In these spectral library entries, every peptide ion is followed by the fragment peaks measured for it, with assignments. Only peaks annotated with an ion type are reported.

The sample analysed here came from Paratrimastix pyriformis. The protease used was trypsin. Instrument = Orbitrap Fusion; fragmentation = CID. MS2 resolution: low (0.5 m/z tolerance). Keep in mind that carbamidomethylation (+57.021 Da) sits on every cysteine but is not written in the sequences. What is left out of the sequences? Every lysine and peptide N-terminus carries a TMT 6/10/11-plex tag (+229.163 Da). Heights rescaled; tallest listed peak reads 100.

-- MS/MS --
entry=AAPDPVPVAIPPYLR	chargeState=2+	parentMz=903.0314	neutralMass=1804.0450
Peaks
m/z=273.29 | y=3 | ann=a1
m/z=301.30 | y=10 | ann=b1
m/z=344.37 | y=6 | ann=a2
m/z=372.24 | y=21 | ann=b2
m/z=373.18 | y=3 | ann=b2 13C
m/z=548.22 | y=3 | ann=y4
m/z=584.26 | y=100 | ann=b4
m/z=585.26 | y=40 | ann=b4 13C
m/z=645.32 | y=29 | ann=y5
m/z=752.51 | y=3 | ann=a6
m/z=758.43 | y=3 | ann=y6
m/z=780.29 | y=16 | ann=b6
m/z=781.37 | y=9 | ann=b6 13C
m/z=976.55 | y=3 | ann=b8
m/z=1025.62 | y=14 | ann=y9
m/z=1047.51 | y=3 | ann=b9
m/z=1160.74 | y=14 | ann=b10
m/z=1221.86 | y=66 | ann=y11
m/z=1433.93 | y=10 | ann=y13
Confidence: confident, 99%

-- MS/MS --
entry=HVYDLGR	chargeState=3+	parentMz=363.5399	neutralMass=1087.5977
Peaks
m/z=136.18 | y=32 | ann=immonium Y
m/z=175.19 | y=4 | ann=y1
m/z=184.13 | y=6 | ann=b1^2
m/z=232.22 | y=13 | ann=y2
m/z=233.75 | y=11 | ann=b2^2
m/z=312.20 | y=15 | ann=y5^2
m/z=315.24 | y=20 | ann=b3^2
m/z=339.29 | y=20 | ann=a1
m/z=345.28 | y=37 | ann=y3
m/z=357.59 | y=11 | ann=precursor-18^3
m/z=367.24 | y=16 | ann=b1
m/z=368.21 | y=2 | ann=b1 13C
m/z=372.73 | y=22 | ann=b4^2
m/z=429.33 | y=2 | ann=b5^2
m/z=460.27 | y=100 | ann=y4
m/z=461.26 | y=8 | ann=y4 13C
m/z=466.25 | y=62 | ann=b2
m/z=467.40 | y=7 | ann=b2 13C
m/z=623.24 | y=43 | ann=y5
m/z=624.21 | y=8 | ann=y5 13C
m/z=744.39 | y=3 | ann=b4
Confidence: confident, 99%

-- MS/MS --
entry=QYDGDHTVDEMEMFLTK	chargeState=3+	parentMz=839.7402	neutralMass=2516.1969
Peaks
m/z=376.39 | y=51 | ann=y1
m/z=459.30 | y=10 | ann=y2-18
m/z=477.33 | y=59 | ann=y2
m/z=478.22 | y=14 | ann=y2 13C
m/z=573.44 | y=17 | ann=b8^2 or y3-17
m/z=590.31 | y=45 | ann=y3
m/z=591.16 | y=10 | ann=y3 13C
m/z=630.93 | y=46 | ann=b9^2
m/z=636.25 | y=17 | ann=b3
m/z=695.61 | y=36 | ann=b10^2
m/z=737.52 | y=47 | ann=y4
m/z=761.05 | y=29 | ann=b11^2
m/z=825.48 | y=88 | ann=b12^2
m/z=868.48 | y=18 | ann=y5
m/z=891.34 | y=100 | ann=b13^2
m/z=941.40 | y=16 | ann=y14^2
m/z=964.25 | y=42 | ann=b14^2
m/z=997.46 | y=16 | ann=y6
m/z=1012.17 | y=17 | ann=b15-18^2
m/z=1021.33 | y=72 | ann=b15^2
m/z=1071.39 | y=34 | ann=b16^2
Confidence: confident, 99%

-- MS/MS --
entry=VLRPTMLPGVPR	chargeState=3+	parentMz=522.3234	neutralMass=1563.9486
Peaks
m/z=158.09 | y=4 | ann=y1-17
m/z=175.15 | y=7 | ann=y1
m/z=254.25 | y=6 | ann=y2-18
m/z=255.22 | y=26 | ann=y2-17
m/z=263.20 | y=12 | ann=y5^2
m/z=272.23 | y=10 | ann=y2
m/z=299.81 | y=30 | ann=b3^2
m/z=301.24 | y=4 | ann=a1
m/z=329.33 | y=8 | ann=b1
m/z=428.33 | y=14 | ann=y4
m/z=442.40 | y=13 | ann=b2
m/z=443.42 | y=3 | ann=b2 13C
m/z=464.34 | y=14 | ann=b6^2
m/z=484.32 | y=5 | ann=y9^2
m/z=516.44 | y=32 | ann=precursor-18^3
m/z=569.55 | y=4 | ann=b8^2
m/z=581.38 | y=10 | ann=b3-17
m/z=598.02 | y=68 | ann=b9^2
m/z=619.06 | y=13 | ann=y11^2
m/z=638.45 | y=18 | ann=y6
m/z=639.50 | y=3 | ann=y6 13C
m/z=647.53 | y=100 | ann=b10^2
m/z=695.90 | y=11 | ann=b11^2
m/z=769.38 | y=8 | ann=y7
m/z=967.64 | y=21 | ann=y9
m/z=968.58 | y=4 | ann=y9 13C
m/z=1040.72 | y=5 | ann=b7
m/z=1194.84 | y=4 | ann=b9
Confidence: confident, 99%

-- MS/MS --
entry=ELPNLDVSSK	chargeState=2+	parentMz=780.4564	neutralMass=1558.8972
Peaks
m/z=331.39 | y=23 | ann=a1
m/z=359.31 | y=29 | ann=b1 or y1-17
m/z=376.24 | y=37 | ann=y1
m/z=444.44 | y=40 | ann=a2
m/z=472.20 | y=54 | ann=b2
m/z=550.50 | y=35 | ann=y3
m/z=649.48 | y=50 | ann=y4
m/z=771.64 | y=100 | ann=precursor-18^2
m/z=911.36 | y=47 | ann=b6
m/z=1010.60 | y=32 | ann=b7
m/z=1088.60 | y=76 | ann=y8
Confidence: confident, 98%